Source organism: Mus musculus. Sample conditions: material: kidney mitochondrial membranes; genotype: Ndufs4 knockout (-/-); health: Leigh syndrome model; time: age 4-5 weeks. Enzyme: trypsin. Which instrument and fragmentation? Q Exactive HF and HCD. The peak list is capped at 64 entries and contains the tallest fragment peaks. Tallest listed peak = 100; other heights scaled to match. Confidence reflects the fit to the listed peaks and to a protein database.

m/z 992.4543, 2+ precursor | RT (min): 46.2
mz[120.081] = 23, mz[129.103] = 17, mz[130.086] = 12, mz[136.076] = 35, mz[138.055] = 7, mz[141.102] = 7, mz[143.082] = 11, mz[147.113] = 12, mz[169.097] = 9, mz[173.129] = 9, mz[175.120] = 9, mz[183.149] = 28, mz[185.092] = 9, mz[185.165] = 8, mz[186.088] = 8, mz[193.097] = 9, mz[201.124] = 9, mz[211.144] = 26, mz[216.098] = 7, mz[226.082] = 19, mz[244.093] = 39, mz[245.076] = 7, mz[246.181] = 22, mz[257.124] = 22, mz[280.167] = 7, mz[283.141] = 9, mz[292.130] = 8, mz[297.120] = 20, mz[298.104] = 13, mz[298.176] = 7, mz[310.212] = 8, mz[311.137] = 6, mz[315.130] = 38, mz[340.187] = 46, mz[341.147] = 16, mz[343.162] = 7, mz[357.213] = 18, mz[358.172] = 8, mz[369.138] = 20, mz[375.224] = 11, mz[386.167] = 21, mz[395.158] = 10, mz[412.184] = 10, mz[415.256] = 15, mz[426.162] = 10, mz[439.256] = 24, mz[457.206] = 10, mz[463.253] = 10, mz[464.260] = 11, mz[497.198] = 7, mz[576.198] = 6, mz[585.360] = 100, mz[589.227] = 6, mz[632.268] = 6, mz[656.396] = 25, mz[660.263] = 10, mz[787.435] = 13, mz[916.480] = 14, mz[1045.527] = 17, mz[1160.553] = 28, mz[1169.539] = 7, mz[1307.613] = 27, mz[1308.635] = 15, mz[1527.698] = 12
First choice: AANEAGYFN(deam)EEMAPIEVK
Confidence: 0.99
PTMs: deamidation on N9
Calculated mass: 1982.8932 Da
Precursor error: +0.4 ppm
Explained intensity: 78%
Bonds covered: 14 of 17
From protein: 3-ketoacyl-CoA thiolase, mitochondrial (Acaa2, Q8BWT1)
Residues: 192-209
Observed mass: 1982.894 Da
Residues whose order the peaks leave open: G6-Y7, P14-I15
Fragment assignments:
mz[120.081] = 23 <imm F>, mz[129.103] = 17 <y1-18>, mz[130.086] = 12 <y1-17>, mz[136.076] = 35 <imm Y>, mz[138.055] = 7 <n/a>, mz[141.102] = 7 <int AP-28>, mz[143.082] = 11 <b2>, mz[147.113] = 12 <y1>, mz[169.097] = 9 <int AP>, mz[173.129] = 9 <n/a>, mz[175.120] = 9 <n/a>, mz[183.149] = 28 <int PI-28>, mz[185.092] = 9 <n/a>, mz[185.165] = 8 <n/a>, mz[186.088] = 8 <int AN>, mz[193.097] = 9 <n/a>, mz[201.124] = 9 <n/a>, mz[211.144] = 26 <int PI>, mz[216.098] = 7 <int NE-28>, mz[226.082] = 19 <int NE-18>, mz[244.093] = 39 <int NE>, mz[245.076] = 7 <int N(deam)E>, mz[246.181] = 22 <y2>, mz[257.124] = 22 <b3>, mz[280.167] = 7 <n/a>, mz[283.141] = 9 <n/a>, mz[292.130] = 8 <int AGY>, mz[297.120] = 20 <int ANE-18>, mz[298.104] = 13 <n/a>, mz[298.176] = 7 <n/a>, mz[310.212] = 8 <n/a>, mz[311.137] = 6 <int YF>, mz[315.130] = 38 <int ANE>, mz[340.187] = 46 <int PIE>, mz[341.147] = 16 <n/a>, mz[343.162] = 7 <n/a>, mz[357.213] = 18 <y3-18>, mz[358.172] = 8 <a4>, mz[369.138] = 20 <b4-17>, mz[375.224] = 11 <y3>, mz[386.167] = 21 <b4>, mz[395.158] = 10 <n/a>, mz[412.184] = 10 <n/a>, mz[415.256] = 15 <n/a>, mz[426.162] = 10 <int YFN(deam)>, mz[439.256] = 24 <int PIEV>, mz[457.206] = 10 <b5>, mz[463.253] = 10 <n/a>, mz[464.260] = 11 <n/a>, mz[497.198] = 7 <b6-17>, mz[576.198] = 6 <n/a>, mz[585.360] = 100 <y5>, mz[589.227] = 6 <n/a>, mz[632.268] = 6 <n/a>, mz[656.396] = 25 <y6>, mz[660.263] = 10 <b7-17>, mz[787.435] = 13 <y7>, mz[916.480] = 14 <y8>, mz[1045.527] = 17 <y9>, mz[1160.553] = 28 <y10>, mz[1169.539] = 7 <n/a>, mz[1307.613] = 27 <y11>, mz[1308.635] = 15 <n/a>, mz[1527.698] = 12 <y13>